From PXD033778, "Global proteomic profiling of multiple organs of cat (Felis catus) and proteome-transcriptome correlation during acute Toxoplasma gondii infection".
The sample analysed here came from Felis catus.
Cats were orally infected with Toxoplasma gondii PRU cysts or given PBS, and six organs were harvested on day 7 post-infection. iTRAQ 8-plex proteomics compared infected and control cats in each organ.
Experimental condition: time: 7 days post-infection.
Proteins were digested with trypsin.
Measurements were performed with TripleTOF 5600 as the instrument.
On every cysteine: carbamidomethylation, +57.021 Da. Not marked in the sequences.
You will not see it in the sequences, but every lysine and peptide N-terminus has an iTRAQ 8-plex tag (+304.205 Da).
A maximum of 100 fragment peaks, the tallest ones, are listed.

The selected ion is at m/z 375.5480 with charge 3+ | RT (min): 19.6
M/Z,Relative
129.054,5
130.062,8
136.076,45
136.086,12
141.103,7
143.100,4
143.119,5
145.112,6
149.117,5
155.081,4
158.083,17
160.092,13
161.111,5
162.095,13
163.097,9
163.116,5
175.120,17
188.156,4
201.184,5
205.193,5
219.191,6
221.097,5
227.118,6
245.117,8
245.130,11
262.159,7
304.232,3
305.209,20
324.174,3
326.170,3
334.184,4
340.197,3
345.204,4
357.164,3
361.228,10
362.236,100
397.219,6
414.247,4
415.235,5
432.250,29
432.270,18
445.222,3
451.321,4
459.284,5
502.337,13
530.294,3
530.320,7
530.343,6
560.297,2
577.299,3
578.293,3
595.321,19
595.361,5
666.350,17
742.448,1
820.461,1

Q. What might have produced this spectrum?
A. {"GPAYGLSR": "99%"}

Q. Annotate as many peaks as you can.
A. imm(Y) 136.076, y1 175.120, whole tag 305.209, b1 362.236, y4-H2O 414.247, y4-NH3 415.235, y4 432.250, b2 459.284, a3 502.337, b3 530.320, y5-H2O 577.299, y5-NH3 578.293, y5 595.321, y6 666.350

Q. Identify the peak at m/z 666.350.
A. m/z 666.350 = y6; the last 6 residues (AYGLSR), charge 1+.

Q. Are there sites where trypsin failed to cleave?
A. Missed sites: 0.

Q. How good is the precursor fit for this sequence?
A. The calculated m/z is 375.5504, so the error is -6.3 ppm.

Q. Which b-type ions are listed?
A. b1, b2 and b3.